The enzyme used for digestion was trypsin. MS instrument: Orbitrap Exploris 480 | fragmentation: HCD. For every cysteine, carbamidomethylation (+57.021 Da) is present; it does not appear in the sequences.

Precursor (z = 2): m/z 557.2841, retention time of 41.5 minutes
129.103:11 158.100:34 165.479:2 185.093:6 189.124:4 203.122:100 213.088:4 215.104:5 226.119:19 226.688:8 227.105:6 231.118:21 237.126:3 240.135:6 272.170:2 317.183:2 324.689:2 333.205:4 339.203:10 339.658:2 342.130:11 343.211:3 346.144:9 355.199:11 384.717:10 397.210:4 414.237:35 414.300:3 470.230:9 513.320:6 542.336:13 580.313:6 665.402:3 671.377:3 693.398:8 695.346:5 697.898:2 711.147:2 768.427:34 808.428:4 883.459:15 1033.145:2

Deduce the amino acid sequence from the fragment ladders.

The precursor ion at m/z 557.2841 carries charge 2+, so its neutral mass is 1112.554 Da.

The y ladder begins at 19.018 (water plus a proton) and is read from the C-terminus:
y2 189.124: +170.106 = possibly A + V, or G + L/I (order not shown)
y3 317.183: +128.059 = Q
y4 414.237: +97.054 = P
y5 542.336: +128.099 = K
y6 671.377: +129.041 = E
y7 768.427: +97.050 = P
y8 883.459: +115.032 = D
Gap from the last y ion to MH+: 230.10 = possibly E + T, or M + V (order not shown)

b series, reading in from the N-terminus, initial value a proton (1.007):
b2 231.118: +230.111 = possibly M + V (order not shown)
b3 346.144: +115.026 = D

Putting the steps together: [230.111 Da]DPEKPQ[170.106 Da]. This is not a full sequence.

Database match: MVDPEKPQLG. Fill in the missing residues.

The gap of 230.111 is MV, calculated 230.109.
The gap of 170.106 is LG, calculated 170.106.
Whole peptide: calculated 1112.554 Da, measured 1112.554.

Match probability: 99%
Annotated peaks: 203.122 (a_2) | 414.237 (y_4) | 768.427 (y_7) | 231.118 (b_2) | 226.119 (int PQ) | 883.459 (y_8) | 542.336 (y_5) | 342.130 (int DPE) | 355.199 (int PEK) | 384.717 (y_7^2) | 339.203 (int PQL) | 470.230 (int DPEK) | 346.144 (b_3) | 693.398 (int PEKPQL) | 580.313 (int PEKPQ) | 185.093 (int DP-CO) | 227.105 (int PE) | 215.104 (int VD) | 213.088 (int DP) | 189.124 (y_2) | 397.210 (y_4-NH3) | 671.377 (y_6) | 317.183 (y_3)